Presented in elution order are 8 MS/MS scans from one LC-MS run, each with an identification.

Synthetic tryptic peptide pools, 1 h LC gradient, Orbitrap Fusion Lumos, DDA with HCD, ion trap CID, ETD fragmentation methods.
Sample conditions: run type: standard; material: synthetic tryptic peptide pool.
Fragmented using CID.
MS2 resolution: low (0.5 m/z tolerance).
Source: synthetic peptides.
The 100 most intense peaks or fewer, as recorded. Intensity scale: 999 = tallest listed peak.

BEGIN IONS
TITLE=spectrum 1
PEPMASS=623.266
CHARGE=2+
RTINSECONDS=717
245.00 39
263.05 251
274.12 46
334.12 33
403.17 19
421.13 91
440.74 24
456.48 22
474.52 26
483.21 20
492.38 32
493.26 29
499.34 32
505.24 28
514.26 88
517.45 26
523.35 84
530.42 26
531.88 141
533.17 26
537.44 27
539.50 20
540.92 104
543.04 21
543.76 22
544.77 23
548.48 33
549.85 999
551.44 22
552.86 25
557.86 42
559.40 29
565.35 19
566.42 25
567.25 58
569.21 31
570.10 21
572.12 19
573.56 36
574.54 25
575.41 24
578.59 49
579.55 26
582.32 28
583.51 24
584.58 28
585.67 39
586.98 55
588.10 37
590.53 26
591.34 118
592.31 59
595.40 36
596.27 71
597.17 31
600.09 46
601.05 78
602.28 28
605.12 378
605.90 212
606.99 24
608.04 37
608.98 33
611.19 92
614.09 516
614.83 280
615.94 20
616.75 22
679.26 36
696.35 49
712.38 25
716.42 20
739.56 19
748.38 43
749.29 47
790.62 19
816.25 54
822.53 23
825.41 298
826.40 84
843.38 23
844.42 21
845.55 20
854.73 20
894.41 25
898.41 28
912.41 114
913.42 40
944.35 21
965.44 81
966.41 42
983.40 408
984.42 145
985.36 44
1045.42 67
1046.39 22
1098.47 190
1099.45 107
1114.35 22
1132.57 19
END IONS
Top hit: LSTQHEESADE 99%
Fragment matches:
263.05  y2
274.12  a3
334.12  y3
403.17  y4-H2O
421.13  y4
514.26  y9-H2O(2+)
523.35  y9(2+)
549.85  b10(2+)
567.25  b5
614.09  precursor-H2O(2+)
696.35  b6
816.25  y7
825.41  b7
826.40  b7 M+1
894.41  b8-H2O
912.41  b8
913.42  b8 M+1
944.35  y8
965.44  b9-H2O
983.40  b9
984.42  b9 M+1
1045.42  y9
1046.39  y9 M+1
1098.47  b10
1099.45  b10 M+1

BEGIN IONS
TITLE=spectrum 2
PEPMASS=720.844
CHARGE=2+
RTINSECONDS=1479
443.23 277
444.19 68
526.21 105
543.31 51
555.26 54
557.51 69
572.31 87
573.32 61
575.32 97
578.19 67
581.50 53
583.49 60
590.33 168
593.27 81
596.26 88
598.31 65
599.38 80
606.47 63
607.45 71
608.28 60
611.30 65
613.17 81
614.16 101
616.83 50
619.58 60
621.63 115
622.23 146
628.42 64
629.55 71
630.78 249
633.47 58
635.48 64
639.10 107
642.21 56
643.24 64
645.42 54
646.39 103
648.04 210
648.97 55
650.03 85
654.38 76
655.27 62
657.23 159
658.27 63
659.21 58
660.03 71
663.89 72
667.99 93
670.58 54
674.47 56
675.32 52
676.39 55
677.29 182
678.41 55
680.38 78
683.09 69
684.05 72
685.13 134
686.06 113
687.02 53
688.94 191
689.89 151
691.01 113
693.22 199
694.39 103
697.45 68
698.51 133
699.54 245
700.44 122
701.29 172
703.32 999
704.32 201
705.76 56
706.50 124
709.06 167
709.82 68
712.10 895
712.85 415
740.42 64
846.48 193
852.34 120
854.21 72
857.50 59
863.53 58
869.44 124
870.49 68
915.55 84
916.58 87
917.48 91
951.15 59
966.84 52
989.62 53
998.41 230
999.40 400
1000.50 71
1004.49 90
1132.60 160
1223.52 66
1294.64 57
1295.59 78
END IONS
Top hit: MSHAVTIEEPQAQ 99%
Fragment matches:
443.23  y4
444.19  y4 M+1
526.21  b5
555.26  y5-NH3
572.31  y5
701.29  y6
712.10  precursor-H2O(2+)
740.42  b7
869.44  b8
870.49  b8 M+1
915.55  y8
998.41  b9
1223.52  b11
1294.64  b12

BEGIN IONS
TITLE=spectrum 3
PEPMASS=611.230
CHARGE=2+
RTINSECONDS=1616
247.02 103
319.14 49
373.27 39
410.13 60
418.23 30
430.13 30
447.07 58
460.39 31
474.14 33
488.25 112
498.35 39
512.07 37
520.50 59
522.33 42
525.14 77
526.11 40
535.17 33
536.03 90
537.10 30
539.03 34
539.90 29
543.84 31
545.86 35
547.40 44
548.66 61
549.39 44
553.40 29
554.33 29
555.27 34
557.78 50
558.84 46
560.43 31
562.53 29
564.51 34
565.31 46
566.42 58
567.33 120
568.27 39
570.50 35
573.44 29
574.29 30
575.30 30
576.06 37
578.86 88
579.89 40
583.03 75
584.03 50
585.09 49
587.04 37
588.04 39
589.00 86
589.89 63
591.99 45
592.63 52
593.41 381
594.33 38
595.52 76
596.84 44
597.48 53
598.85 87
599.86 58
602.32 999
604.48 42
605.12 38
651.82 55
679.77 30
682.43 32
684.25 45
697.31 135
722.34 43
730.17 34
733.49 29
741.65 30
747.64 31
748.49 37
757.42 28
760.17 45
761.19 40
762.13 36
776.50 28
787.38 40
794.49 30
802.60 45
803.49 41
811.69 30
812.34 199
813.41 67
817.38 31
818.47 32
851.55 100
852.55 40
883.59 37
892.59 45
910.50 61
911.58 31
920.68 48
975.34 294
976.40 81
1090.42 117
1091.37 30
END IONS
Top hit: MDYDSYQHY 99%
Fragment matches:
247.02  b2
319.14  y2
410.13  b3
430.13  y3-NH3
488.25  y7(2+)
525.14  b4
602.32  precursor-H2O(2+)
697.31  y5
812.34  y6
813.41  y6 M+1
975.34  y7
976.40  y7 M+1
1090.42  y8
1091.37  y8 M+1

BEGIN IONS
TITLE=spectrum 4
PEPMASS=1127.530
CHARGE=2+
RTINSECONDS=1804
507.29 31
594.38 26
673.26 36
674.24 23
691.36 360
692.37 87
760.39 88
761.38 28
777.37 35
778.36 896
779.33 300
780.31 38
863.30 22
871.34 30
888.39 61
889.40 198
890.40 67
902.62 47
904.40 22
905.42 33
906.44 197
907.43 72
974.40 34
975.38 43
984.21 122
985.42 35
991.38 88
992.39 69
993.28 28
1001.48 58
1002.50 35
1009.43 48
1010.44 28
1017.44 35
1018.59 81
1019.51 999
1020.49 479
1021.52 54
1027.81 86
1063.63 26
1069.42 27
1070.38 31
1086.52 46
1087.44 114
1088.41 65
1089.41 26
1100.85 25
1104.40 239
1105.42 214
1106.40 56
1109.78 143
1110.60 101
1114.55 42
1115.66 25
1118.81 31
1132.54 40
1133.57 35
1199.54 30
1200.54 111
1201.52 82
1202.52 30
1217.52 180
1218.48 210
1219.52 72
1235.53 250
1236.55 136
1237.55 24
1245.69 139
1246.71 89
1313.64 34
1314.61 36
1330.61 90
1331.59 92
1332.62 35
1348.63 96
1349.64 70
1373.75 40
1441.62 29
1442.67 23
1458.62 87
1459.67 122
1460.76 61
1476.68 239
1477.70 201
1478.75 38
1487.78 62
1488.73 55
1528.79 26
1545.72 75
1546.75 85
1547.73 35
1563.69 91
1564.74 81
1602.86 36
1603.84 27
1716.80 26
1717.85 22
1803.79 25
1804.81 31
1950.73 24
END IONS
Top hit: EASYSNDNQIILQSPSSN[+0.9840]GTK 95%
Fragment matches:
507.29  y5
594.38  y6
673.26  y7-H2O
691.36  y7
692.37  y7 M+1
760.39  y8-H2O
778.36  y8
779.33  y8 M+1
863.30  b8-H2O
888.39  y9-H2O
889.40  y9-NH3
890.40  y9-NH3 M+1
902.62  y17(2+)
906.44  y9
907.43  y9 M+1
984.21  y18(2+)
991.38  b9-H2O
1001.48  y10-H2O
1009.43  b9
1010.44  b9 M+1
1018.59  y19-H2O(2+)
1019.51  y10
1020.49  y10 M+1
1027.81  y19(2+)
1104.40  b10-H2O
1114.55  y11-H2O
1132.54  y11
1133.57  y11 M+1
1217.52  b11-H2O
1218.48  b11-NH3
1219.52  b11-NH3 M+1
1235.53  b11
1236.55  b11 M+1
1245.69  y12
1246.71  y12 M+1
1330.61  b12-H2O
1331.59  b12-NH3
1332.62  b12-NH3 M+1
1348.63  b12
1349.64  b12 M+1
1373.75  y13
1458.62  b13-H2O
1459.67  b13-NH3
1460.76  b13-NH3 M+1
1476.68  b13
1477.70  b13 M+1
1487.78  y14
1488.73  y14 M+1
1545.72  b14-H2O
1546.75  b14-NH3
1547.73  b14-NH3 M+1
1563.69  b14
1564.74  b14 M+1
1602.86  y15
1603.84  y15 M+1
1716.80  y16
1717.85  y16 M+1
1803.79  y17
1804.81  y17 M+1

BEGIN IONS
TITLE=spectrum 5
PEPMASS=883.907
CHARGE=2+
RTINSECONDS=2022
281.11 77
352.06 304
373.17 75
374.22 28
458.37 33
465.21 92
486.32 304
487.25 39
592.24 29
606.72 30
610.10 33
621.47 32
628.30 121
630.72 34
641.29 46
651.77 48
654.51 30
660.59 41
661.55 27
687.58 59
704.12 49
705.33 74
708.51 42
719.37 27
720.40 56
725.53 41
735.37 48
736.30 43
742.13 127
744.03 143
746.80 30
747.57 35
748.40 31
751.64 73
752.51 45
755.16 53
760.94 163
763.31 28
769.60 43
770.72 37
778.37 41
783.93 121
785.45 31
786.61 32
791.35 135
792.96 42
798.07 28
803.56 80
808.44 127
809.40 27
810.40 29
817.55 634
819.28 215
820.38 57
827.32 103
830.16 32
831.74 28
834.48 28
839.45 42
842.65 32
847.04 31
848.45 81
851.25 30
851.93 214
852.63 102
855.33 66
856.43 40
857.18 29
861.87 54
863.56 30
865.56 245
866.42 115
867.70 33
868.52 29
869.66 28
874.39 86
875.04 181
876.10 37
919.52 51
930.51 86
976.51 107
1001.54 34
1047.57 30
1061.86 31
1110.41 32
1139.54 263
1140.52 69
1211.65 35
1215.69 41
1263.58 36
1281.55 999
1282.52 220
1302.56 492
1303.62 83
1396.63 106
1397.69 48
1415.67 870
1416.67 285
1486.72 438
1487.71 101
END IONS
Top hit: ISGLDPHQQYYIAM[+15.9949]D 99%
Fragment matches:
281.11  y2
352.06  y3
465.21  y4
486.32  b5
487.25  b5 M+1
628.30  y5
641.29  y10(2+)
720.40  b7
744.03  b13(2+)
783.93  y13(2+)
791.35  y6
817.55  b14(2+)
827.32  y14(2+)
848.45  b8
875.04  precursor-H2O(2+)
919.52  y7
976.51  b9
1047.57  y8
1139.54  b10
1140.52  b10 M+1
1263.58  y10-H2O
1281.55  y10
1282.52  y10 M+1
1302.56  b11
1303.62  b11 M+1
1396.63  y11
1415.67  b12
1416.67  b12 M+1
1486.72  b13
1487.71  b13 M+1

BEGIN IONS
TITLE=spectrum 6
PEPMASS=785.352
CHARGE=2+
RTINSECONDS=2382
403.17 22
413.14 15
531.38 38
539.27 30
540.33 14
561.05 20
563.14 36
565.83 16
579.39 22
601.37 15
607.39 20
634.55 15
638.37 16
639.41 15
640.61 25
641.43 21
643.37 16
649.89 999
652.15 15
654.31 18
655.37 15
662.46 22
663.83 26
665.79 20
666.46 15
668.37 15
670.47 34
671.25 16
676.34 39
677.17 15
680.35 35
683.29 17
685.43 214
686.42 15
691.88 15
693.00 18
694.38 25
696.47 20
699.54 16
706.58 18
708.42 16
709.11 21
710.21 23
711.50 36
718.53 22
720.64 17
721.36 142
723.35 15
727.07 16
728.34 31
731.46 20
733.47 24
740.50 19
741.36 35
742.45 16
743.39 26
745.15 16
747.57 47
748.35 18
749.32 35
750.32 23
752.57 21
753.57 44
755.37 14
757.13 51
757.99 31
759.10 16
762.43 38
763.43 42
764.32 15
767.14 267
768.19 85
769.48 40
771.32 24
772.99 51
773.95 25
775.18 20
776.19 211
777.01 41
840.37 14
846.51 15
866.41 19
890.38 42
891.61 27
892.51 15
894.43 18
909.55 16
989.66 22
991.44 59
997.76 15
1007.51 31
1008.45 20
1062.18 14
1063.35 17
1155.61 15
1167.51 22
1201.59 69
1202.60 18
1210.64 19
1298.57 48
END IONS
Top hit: AEAPPLTDVLC[+57.0215]SHC[+57.0215] 99%
Fragment matches:
403.17  y3
563.14  y4
579.39  b6
649.89  y11(2+)
662.46  b7-H2O
676.34  y5
677.17  y5 M+1
680.35  b7
685.43  y12(2+)
776.19  precursor-H2O(2+)
890.38  y7
991.44  y8
1007.51  b10
1008.45  b10 M+1
1167.51  b11
1201.59  y10
1202.60  y10 M+1
1298.57  y11

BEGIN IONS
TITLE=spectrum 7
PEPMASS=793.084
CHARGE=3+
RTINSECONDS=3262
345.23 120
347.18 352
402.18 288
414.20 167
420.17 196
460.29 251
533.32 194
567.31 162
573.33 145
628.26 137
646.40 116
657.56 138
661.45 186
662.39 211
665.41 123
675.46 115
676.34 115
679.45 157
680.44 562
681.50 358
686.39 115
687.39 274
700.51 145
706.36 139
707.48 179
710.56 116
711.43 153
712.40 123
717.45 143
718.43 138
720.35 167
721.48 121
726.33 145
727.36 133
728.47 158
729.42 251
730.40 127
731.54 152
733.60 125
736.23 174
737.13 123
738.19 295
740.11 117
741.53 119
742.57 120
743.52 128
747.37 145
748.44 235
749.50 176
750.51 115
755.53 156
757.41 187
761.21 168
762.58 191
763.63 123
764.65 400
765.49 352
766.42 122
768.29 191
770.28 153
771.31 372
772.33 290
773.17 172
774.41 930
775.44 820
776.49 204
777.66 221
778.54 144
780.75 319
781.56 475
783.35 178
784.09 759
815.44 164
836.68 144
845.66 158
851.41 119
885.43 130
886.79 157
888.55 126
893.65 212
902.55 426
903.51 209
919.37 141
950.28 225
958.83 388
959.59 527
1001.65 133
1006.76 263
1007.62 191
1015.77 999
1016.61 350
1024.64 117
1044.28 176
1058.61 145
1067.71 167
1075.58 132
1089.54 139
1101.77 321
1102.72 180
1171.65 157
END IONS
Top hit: SLLDHPVLEELDLSQNLIGDR with an M+1 precursor 85%
Fragment matches:
347.18  y3
460.29  y4
567.31  b10(2+)
573.33  y5
687.39  y6
738.19  b13(2+)
781.56  b14(2+)
815.44  y7
845.66  b15(2+)
885.43  y8-NH3
902.55  y8
903.51  y8 M+1
958.83  b17(2+)
1015.77  b18(2+)
1044.28  b19(2+)
1101.77  b20(2+)

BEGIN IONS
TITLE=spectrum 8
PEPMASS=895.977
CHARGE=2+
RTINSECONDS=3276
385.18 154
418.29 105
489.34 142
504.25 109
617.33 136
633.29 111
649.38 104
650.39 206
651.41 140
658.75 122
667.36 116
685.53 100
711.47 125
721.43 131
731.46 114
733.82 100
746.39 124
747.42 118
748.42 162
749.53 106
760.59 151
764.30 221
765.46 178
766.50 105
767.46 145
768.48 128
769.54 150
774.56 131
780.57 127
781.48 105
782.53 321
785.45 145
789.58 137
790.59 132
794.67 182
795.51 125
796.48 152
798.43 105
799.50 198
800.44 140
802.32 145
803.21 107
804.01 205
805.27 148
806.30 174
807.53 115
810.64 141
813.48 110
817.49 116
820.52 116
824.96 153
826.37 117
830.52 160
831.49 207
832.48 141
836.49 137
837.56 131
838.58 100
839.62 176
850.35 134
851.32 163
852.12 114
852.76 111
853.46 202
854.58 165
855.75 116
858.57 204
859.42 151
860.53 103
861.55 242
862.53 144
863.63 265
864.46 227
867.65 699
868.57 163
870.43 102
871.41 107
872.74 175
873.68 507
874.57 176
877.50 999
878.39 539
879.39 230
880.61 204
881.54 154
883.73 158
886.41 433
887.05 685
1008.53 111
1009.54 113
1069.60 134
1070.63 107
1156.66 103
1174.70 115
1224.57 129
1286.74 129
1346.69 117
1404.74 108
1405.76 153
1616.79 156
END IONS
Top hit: SIPVSVEAFLMQASGVR 90%
Fragment matches:
418.29  y4
489.34  y5
617.33  y6
748.42  y7
861.55  y8
862.53  y8 M+1
887.05  precursor-H2O(2+)
1008.53  y9
1156.66  b11-H2O
1174.70  b11
1616.79  b16